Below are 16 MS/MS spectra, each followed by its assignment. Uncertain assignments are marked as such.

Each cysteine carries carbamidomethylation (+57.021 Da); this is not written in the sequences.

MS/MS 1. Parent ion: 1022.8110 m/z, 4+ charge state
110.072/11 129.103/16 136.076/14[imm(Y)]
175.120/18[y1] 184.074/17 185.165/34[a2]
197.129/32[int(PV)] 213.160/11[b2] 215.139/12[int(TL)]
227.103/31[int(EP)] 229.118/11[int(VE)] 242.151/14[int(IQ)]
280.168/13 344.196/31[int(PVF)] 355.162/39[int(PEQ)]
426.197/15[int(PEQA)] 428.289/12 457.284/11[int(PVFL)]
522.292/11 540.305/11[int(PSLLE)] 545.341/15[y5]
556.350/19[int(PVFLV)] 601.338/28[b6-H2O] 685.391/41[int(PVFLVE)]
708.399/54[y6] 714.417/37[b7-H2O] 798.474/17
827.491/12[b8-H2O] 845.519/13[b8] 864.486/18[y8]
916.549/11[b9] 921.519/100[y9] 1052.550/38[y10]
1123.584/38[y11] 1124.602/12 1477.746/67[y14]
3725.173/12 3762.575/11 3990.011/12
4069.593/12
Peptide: VLYAATLLAEPSLLEPVFLVEIQVPEQAMGGVYGVLTR as its M+2 isotope - 0.85; or VLYAATLLAEPSLLEPVFLVEIQ[Deamidated]VPEQAMGGVYGVLTR as its M+1 isotope - 0.05
Deamidation and a 13C precursor both add about 1 Da.

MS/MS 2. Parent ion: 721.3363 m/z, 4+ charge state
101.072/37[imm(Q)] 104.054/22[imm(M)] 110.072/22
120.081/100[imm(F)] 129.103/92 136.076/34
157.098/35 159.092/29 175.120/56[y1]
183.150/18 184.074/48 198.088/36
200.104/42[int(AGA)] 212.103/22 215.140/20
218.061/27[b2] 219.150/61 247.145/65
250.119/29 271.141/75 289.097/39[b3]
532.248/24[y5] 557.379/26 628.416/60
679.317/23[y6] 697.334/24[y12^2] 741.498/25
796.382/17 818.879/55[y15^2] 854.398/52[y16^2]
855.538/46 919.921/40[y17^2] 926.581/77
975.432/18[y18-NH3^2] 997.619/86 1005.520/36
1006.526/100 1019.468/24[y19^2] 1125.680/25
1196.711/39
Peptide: GCAVAAAELAQMAGADRVEGCLFGNGER as its M+2 isotope - 0.90

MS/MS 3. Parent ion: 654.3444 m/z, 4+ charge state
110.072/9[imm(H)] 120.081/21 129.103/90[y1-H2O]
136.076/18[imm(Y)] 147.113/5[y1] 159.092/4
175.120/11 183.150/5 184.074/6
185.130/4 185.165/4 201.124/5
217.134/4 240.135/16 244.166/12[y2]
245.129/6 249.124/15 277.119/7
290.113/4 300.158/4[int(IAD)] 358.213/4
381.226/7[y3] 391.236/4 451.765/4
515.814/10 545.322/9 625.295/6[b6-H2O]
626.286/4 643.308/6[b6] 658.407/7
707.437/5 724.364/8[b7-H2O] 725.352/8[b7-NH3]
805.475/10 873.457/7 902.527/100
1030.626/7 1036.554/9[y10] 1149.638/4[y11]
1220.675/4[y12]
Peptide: QTIADNVLVGSYMALSNQGGLVHPK as its M+2 isotope - 0.90

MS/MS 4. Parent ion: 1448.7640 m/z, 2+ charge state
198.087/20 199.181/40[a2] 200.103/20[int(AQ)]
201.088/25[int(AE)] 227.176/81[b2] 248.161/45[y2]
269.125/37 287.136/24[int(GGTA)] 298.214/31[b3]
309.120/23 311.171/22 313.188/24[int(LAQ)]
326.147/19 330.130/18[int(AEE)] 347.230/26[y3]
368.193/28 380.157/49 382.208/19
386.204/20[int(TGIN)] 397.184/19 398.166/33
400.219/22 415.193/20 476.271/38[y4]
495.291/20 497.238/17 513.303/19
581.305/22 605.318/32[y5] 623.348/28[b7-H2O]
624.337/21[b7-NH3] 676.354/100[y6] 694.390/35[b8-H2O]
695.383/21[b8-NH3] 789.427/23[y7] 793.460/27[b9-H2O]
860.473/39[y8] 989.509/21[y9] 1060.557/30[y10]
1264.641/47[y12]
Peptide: LLAQGGTAVGTGINTYIGFAEAIAEEVTK as its M+2 isotope - 0.85; or LLAQGGTAVGTGIN[Deamidated]TYIGFAEAIAEEVTK as its M+1 isotope - 0.05
Deamidation and a 13C precursor both add about 1 Da.

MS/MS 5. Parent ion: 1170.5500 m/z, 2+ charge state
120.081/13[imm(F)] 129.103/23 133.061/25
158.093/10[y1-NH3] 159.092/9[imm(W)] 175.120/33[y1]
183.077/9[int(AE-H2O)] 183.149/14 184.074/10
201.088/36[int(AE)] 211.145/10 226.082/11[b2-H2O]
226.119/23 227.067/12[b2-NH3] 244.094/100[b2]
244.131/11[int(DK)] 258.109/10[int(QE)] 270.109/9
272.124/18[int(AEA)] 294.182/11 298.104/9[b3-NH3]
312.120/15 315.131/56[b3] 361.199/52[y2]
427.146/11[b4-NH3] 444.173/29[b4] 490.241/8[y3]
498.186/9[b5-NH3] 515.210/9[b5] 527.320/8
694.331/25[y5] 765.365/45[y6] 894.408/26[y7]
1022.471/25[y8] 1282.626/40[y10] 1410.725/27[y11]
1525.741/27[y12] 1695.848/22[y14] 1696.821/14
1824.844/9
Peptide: DQAEAEGLDKIFQEAGFEWR as its M+1 isotope - 0.99

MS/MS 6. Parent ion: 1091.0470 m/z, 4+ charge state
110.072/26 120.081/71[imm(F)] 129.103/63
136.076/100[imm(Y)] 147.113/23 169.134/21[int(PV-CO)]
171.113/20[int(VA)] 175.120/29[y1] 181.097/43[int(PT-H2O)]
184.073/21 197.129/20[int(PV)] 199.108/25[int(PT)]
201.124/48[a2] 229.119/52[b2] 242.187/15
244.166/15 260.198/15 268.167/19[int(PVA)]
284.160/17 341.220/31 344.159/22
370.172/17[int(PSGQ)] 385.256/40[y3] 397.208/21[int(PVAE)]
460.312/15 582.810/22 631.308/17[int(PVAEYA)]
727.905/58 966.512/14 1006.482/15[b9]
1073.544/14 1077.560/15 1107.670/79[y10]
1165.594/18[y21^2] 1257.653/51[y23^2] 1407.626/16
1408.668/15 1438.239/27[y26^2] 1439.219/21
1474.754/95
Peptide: EVFPVAEYAYTTIPTYPSGQIGFMVCSKDPNANVKVPLR as its M+2 isotope - 0.60; or another sequence or form - 0.40

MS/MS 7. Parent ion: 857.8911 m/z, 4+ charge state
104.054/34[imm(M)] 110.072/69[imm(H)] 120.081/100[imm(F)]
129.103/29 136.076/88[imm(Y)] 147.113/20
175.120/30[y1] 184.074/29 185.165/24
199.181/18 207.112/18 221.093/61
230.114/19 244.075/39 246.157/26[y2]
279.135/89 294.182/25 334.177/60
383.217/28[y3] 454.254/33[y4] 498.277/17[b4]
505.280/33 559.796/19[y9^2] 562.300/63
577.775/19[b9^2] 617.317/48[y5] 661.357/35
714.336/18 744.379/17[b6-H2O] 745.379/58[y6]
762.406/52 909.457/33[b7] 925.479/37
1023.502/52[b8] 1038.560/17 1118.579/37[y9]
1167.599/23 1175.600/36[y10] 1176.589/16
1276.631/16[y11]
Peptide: RINNYTFNMETMTSFEGDTGPYLQYAHAR as its M+1 isotope - 0.90

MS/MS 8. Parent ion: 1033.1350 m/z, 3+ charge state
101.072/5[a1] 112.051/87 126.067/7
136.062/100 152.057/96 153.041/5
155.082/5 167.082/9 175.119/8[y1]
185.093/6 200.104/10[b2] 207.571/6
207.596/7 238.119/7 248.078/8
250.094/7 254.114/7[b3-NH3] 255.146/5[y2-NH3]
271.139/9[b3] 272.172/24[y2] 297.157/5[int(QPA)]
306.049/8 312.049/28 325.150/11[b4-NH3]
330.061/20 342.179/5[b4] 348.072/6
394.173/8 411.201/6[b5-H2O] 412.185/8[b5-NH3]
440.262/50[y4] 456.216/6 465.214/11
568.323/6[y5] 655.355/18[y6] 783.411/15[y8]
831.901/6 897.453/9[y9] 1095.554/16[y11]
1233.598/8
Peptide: QAAASASSATTQAATPSASSSS[Phospho]PTNGASQPAPR as its M+1 isotope - 0.45; or QAAASASSATTQAATPSASSS[Phospho]SPTNGASQPAPR as its M+1 isotope - 0.10; or QAAASASSATTQAAT[Phospho]PSASSSSPTNGASQPAPR as its M+1 isotope - 0.10; or QAAASASSATTQAATPSASS[Phospho]SSPTNGASQPAPR as its M+1 isotope - 0.05; or another sequence or form - 0.30
The doubt is over which residue is modified.

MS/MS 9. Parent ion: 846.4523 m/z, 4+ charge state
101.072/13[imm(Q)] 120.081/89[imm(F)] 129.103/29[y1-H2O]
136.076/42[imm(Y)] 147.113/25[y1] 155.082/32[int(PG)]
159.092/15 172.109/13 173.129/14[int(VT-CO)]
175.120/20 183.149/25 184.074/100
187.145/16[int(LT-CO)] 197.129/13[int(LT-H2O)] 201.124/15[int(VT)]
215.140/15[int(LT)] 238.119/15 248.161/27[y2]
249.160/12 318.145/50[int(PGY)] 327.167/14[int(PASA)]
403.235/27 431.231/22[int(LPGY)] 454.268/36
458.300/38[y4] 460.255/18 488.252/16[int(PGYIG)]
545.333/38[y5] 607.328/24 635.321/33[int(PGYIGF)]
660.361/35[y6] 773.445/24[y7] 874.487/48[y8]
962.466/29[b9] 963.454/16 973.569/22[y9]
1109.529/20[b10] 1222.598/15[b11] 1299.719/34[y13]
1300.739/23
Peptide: LQGGLTYNDFLLLPGYIGFPASAVTLDSPITK as its M+1 isotope - 0.85; or another sequence or form - 0.15

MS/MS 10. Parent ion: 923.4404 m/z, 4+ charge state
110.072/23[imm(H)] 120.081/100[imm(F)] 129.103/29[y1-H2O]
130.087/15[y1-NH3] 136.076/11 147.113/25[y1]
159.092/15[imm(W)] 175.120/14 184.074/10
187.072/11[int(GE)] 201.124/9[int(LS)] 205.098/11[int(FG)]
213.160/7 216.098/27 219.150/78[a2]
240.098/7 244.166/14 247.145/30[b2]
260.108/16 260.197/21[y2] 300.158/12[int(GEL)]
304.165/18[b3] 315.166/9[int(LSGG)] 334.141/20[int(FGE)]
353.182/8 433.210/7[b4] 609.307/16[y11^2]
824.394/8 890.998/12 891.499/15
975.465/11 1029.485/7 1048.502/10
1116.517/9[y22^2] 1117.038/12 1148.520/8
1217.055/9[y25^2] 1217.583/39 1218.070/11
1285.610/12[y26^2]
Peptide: VFGELSDLSAVHGGSPWGSGTLSGGDGSRQPSESELK as its M+3 isotope - 0.65; or VFGELSDLSAVHGGSPWGSGTLSGGDGSRQ[Deamidated]PSESELK as its M+2 isotope - 0.25
Deamidation and a 13C precursor both add about 1 Da.

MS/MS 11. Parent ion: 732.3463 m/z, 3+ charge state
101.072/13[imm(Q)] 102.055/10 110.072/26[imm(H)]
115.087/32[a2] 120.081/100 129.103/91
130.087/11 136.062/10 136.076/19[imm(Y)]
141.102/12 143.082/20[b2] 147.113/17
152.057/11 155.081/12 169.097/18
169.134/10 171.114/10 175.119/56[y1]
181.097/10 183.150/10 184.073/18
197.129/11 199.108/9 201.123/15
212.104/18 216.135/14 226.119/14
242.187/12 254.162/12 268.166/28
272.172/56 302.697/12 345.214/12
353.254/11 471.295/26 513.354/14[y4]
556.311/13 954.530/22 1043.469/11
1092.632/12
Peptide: AAGGGGGGSLGVYQHMNS[Phospho]PLKR as its M+1 isotope - 0.40; or AAGGGGGGSLGVY[Phospho]QHMNSPLKR as its M+1 isotope - 0.05; or another sequence or form - 0.55
The doubt is over which residue is modified.

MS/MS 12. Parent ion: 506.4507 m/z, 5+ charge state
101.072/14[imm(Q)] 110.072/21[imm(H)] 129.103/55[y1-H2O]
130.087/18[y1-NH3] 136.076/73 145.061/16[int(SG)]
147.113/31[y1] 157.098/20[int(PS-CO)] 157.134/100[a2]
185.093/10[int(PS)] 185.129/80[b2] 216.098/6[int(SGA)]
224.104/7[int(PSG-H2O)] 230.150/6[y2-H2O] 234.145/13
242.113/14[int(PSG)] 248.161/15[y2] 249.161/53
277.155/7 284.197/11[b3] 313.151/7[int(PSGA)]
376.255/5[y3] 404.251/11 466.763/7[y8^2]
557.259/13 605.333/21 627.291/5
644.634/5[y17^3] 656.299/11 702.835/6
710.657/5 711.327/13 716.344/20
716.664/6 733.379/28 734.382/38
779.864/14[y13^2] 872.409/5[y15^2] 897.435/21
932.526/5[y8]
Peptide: AIVPSGASTGQHEACELRDGDKTK as its M+1 isotope - 0.90

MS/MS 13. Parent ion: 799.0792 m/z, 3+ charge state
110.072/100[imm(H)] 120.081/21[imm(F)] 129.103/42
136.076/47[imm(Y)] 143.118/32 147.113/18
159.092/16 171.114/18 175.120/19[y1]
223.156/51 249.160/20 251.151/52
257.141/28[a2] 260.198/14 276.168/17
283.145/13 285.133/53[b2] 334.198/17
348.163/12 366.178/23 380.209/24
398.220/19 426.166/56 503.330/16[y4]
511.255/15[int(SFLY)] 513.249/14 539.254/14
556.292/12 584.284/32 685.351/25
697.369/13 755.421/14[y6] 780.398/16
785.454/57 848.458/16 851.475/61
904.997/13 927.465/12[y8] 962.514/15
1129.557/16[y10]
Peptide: HFDKLSFLYLTTGDHDKLSR as its M+2 isotope - 0.85; or another sequence or form - 0.15

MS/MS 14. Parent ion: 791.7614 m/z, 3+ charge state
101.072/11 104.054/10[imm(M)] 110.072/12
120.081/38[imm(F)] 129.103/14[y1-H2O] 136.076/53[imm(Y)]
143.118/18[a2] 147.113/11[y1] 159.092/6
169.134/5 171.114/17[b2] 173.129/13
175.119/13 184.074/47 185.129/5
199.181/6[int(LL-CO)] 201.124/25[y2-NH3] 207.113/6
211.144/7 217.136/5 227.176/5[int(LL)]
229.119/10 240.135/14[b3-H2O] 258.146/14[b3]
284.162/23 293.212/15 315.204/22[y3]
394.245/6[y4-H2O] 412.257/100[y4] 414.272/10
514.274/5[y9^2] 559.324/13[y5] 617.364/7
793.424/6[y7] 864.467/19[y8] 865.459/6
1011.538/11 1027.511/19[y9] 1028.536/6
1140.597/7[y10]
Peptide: GLSISMLSSGVSLLYASFFPPAK as its M+1 isotope - 0.90

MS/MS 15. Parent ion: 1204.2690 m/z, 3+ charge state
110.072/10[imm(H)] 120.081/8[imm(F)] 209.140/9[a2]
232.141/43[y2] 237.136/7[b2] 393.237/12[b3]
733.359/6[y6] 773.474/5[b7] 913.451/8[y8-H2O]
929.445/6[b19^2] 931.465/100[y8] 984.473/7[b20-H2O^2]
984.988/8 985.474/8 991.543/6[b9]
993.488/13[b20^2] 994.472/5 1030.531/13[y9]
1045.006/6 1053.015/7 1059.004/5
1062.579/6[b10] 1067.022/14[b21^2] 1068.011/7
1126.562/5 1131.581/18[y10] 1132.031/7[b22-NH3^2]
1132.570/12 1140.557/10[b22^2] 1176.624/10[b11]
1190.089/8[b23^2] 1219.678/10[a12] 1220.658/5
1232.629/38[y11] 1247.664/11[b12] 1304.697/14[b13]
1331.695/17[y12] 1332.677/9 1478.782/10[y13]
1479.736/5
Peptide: HVRPGLLSMANAGPNTN[Ammonia-loss]GSQFFVTTVPTSWLDGR - 0.35; or HVRPGLLSMANAGPN[Ammonia-loss]TNGSQFFVTTVPTSWLDGR - 0.35; or another sequence or form - 0.30
The doubt is over which residue is modified.

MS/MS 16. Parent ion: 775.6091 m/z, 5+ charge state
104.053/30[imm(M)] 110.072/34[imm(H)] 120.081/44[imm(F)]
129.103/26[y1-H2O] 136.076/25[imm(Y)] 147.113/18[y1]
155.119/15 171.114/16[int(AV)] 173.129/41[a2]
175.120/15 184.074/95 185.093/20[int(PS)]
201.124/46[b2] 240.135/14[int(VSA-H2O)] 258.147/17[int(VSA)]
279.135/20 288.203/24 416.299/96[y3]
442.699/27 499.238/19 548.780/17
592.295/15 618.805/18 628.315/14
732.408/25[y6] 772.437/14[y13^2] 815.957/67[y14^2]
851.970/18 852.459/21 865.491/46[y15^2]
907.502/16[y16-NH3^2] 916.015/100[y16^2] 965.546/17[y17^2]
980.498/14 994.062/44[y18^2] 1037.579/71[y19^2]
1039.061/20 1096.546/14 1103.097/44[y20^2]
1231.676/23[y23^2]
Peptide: LSNPSYGDLNHLVSAVMSGVTVSLRFPGQLNSDLRK as its M+2 isotope - 0.70; or LSN[Deamidated]PSYGDLNHLVSAVMSGVTVSLRFPGQLNSDLRK as its M+1 isotope - 0.10; or LSNPSYGDLN[Deamidated]HLVSAVMSGVTVSLRFPGQLNSDLRK as its M+1 isotope - 0.10
Deamidation and a 13C precursor both add about 1 Da.

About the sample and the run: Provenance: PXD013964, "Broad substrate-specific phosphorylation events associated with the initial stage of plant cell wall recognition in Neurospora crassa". Sample from Neurospora crassa. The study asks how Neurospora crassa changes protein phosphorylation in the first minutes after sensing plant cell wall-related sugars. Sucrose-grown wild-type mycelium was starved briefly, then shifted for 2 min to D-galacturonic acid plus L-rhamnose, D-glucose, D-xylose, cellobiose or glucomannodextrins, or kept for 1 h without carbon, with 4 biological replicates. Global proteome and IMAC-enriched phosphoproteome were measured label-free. The enzyme used for digestion was trypsin. The instrument in this experiment was Q Exactive.